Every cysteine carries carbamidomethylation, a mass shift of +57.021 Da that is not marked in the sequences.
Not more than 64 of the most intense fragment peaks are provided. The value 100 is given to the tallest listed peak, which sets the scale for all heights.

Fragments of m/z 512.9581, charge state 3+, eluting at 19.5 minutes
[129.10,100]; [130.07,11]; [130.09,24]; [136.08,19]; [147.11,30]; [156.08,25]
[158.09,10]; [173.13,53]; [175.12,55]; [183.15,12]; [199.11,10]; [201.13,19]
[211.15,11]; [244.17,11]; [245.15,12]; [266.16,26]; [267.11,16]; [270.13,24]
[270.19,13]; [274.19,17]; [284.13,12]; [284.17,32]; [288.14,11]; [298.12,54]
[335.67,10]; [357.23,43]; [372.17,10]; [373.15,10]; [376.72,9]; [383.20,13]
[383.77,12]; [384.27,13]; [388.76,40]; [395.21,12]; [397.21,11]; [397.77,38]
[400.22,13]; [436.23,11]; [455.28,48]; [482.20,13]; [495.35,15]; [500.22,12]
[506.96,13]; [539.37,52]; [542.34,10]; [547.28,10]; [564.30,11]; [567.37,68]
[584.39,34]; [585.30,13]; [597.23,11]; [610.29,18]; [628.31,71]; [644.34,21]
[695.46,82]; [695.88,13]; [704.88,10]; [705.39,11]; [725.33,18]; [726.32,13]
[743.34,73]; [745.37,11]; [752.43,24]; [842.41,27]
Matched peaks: 147.11 y1, 284.17 y2, 628.31 y5, 743.34 y6, 372.17 y6^2, 842.41 y7, 201.13 b2, 357.23 b3, 567.37 b5, 695.46 b6, 397.77 b7^2, 455.28 b8^2, 695.88 b12^2, 129.10 y1-H2O, 130.09 y1-NH3, 266.16 y2-H2O, 395.21 y3-H2O, 610.29 y5-H2O, 725.33 y6-H2O, 388.76 b7-H2O^2, 173.13 a2, 539.37 a5, 506.96 p-H2O^3, 183.15 PI-CO internal, 211.15 PI internal, 267.11 EH internal, 482.20 SQEH internal, 495.35 RPIK internal
Top hit: SLRPIKVDSQEHK
Assignment confidence: firm, 99%
Mods: none
Elemental formula: C66H113N21O21
Monoisotopic mass: 1535.8420 Da
Mass error: +6.8 ppm
Intensity explained: 63%
Bond coverage: 8 of 12
Protein: Beta-crystallin B2 (CRYBB2, P43320)
Residues: 96-108
Protein's organism: Homo sapiens
Neutral mass: 1535.852 Da
Peptide ends: one end was not made by the enzyme
Residues the ladder does not order: S1-L2, P4-I5, S9-E11

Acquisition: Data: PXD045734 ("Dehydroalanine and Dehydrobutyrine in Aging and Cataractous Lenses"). Material from Homo sapiens was analysed. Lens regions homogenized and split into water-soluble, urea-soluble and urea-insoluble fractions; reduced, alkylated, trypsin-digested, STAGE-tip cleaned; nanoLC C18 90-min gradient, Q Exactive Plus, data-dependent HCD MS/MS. The sample: material: lens fiber cells; extract: urea-insoluble fraction. Digested with trypsin. MS2 fragmentation method: HCD.